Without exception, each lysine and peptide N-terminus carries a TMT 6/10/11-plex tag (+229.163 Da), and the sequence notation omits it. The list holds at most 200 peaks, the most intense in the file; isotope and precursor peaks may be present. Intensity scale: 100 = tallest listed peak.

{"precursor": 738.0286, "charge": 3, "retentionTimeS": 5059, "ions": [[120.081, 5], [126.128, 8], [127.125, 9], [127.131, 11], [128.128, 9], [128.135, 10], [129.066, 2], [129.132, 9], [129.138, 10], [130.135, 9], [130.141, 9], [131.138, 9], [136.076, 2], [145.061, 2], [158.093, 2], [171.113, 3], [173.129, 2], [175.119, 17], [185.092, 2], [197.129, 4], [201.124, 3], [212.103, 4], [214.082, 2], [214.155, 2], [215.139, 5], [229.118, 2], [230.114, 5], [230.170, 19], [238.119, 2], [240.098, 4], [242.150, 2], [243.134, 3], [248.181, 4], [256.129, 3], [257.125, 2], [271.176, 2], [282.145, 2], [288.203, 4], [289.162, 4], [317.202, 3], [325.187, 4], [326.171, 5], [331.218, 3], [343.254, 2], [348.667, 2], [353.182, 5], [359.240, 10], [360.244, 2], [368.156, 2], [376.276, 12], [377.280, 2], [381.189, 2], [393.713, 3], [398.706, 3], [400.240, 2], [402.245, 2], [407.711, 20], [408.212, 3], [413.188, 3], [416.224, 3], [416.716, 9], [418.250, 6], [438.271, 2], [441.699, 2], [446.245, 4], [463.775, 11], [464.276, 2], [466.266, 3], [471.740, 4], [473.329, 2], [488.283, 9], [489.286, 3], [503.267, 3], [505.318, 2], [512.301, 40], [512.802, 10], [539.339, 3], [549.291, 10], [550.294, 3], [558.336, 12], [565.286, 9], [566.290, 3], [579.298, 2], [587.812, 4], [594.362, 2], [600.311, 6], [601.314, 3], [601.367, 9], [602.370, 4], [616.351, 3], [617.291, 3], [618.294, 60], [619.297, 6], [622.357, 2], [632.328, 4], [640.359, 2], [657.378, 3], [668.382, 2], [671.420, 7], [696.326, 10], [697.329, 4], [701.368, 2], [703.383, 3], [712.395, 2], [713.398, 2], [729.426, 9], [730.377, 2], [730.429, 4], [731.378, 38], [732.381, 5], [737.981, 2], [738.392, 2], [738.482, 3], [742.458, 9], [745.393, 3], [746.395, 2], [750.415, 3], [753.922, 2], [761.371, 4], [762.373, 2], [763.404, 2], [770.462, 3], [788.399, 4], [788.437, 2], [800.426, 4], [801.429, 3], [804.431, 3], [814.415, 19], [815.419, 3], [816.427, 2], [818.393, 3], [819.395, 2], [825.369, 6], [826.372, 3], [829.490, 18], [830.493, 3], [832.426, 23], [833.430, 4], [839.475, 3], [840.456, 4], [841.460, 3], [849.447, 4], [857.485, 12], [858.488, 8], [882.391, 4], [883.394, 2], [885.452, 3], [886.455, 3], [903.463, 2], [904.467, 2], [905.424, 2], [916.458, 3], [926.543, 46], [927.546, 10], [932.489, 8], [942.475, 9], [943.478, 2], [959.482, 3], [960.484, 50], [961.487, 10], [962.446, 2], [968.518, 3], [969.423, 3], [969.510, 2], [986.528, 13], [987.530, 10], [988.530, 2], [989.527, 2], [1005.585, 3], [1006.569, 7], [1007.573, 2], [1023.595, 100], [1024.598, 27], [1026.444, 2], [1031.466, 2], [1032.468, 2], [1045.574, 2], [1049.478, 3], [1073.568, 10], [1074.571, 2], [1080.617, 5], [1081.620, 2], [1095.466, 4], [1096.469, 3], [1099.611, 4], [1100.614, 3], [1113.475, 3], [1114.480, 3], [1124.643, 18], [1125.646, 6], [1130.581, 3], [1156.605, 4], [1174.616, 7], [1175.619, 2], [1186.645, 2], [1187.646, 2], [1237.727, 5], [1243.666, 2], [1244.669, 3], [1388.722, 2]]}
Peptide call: TSMM(ox)EGSGSLEQQLEALR
Match confidence: 0.55
Lower-ranked matches: TSM(ox)MEGSGSLEQQLEALR (0.40)
The fragments leave the site open.
Fragment ions for the leading candidate: 126.128 reporter | 127.125 reporter | 127.131 reporter | 128.128 reporter | 128.135 reporter | 129.132 reporter | 129.138 reporter | 130.135 reporter | 130.141 reporter | 131.138 reporter | 158.093 y1-NH3 | 175.119 y1 | 230.170 cleaved tag | 271.176 y2-NH3 | 288.203 y2 | 331.218 b1 | 359.240 y3 | 360.244 y3 M+1 | 400.240 b2-H2O | 418.250 b2 | 488.283 y4 | 489.286 y4 M+1 | 549.291 b3 | 550.294 b3 M+1 | 601.367 y5 | 602.370 y5 M+1 | 632.328 b4-CH4SO | 696.326 b4 | 697.329 b4 M+1 | 712.395 y6-NH3 | 729.426 y6 | 730.429 y6 M+1 | 761.371 b5-CH4SO | 762.373 b5-CH4SO M+1 | 818.393 b6-CH4SO | 819.395 b6-CH4SO M+1 | 825.369 b5 | 826.372 b5 M+1 | 839.475 y7-H2O | 840.456 y7-NH3 | 841.460 y7-NH3 M+1 | 857.485 y7 | 858.488 y7 M+1 | 882.391 b6 | 883.394 b6 M+1 | 905.424 b7-CH4SO | 962.446 b8-CH4SO | 968.518 y8-H2O | 969.423 b7 | 986.528 y8 | 987.530 y8 M+1 | 988.530 y8 M+2 | 989.527 y8 M+3 | 1026.444 b8 | 1049.478 b9-CH4SO | 1095.466 b9-H2O | 1096.469 b9-H2O M+1 | 1099.611 y9 | 1100.614 y9 M+1 | 1113.475 b9 | 1114.480 b9 M+1 | 1186.645 y10 | 1187.646 y10 M+1 | 1243.666 y11 | 1244.669 y11 M+1

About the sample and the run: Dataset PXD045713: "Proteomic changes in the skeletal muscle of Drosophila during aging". Species: Drosophila melanogaster. The sample: run type: fraction series; strain: w1118; material: thorax (skeletal muscle), male; mixed conditions: age 1 week and 8 weeks; fraction: 15. The sample was digested using trypsin. How were the spectra acquired? On Orbitrap Fusion, using HCD.